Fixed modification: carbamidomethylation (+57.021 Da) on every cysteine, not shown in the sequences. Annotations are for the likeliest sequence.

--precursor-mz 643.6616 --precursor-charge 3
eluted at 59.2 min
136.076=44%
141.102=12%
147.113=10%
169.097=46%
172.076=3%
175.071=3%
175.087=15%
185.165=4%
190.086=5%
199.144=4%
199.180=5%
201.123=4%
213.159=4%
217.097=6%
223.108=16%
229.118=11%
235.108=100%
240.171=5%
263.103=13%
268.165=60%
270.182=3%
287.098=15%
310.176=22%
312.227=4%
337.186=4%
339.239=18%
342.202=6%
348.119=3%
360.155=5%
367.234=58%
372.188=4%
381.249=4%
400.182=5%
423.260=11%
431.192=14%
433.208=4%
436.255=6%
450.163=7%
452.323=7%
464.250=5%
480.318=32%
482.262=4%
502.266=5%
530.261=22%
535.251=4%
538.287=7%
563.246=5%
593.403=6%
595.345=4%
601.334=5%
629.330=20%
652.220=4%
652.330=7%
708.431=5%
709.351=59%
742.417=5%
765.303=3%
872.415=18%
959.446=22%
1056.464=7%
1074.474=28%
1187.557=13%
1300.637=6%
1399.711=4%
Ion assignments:
  147.113 y1 +K
  310.176 y2 +Y
  423.260 y3 +L
  538.287 y4 +D
  652.330 y5 +N
  709.351 y6 +G
  872.415 y7 +Y
  959.446 y8 +S
  1074.474 y9 +D
  1187.557 y10 +I
  1300.637 y11 +I
  1399.711 y12 +V
  263.103 b2 +DF
  360.155 b3 +P
  431.192 b4 +A
  530.261 b5 +V
  629.330 b6 +V
  742.417 b7 +I
  1056.464 y9-H2O
  235.108 a2
  502.266 a5
  601.334 a6
  141.102 internal-PA-CO
  169.097 internal-PA
  185.165 internal-VI-CO
  199.144 internal-VV
  201.123 internal-ID-CO
  213.159 internal-VI
  229.118 internal-ID
  268.165 internal-PAV
  270.182 internal-AVV
  287.098 internal-GND
  312.227 internal-VVI
  342.202 internal-IID
  367.234 internal-PAVV
  400.182 internal-GNDL
  450.163 internal-YGND
  480.318 internal-PAVVI
  593.403 internal-PAVVII
  136.076 Y immonium
Rank 1: DFPAVVIIDSYGNDLYK
Probability correct: 99%
PTMs: none
Matched intensity: 84%
Cleavages seen: 15 of 16
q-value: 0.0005
Protein match: Hydro-lyase, Fe-S type, tartrate/fumarate subfamily, beta subunit (Cthe_3091, A3DK07)
Residues: 158-174

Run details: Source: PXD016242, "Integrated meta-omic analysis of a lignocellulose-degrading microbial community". Conditions of this sample: organism: SEM1b microbial consortium (Ruminiclostridium thermocellum, Coprothermobacter proteolyticus, Methanothermobacter thermautotrophicus and others); material: cells from culture; medium: spruce cellulose medium; time: 13 h. Protein digestion was performed with trypsin. Acquisition: HCD on Q Exactive.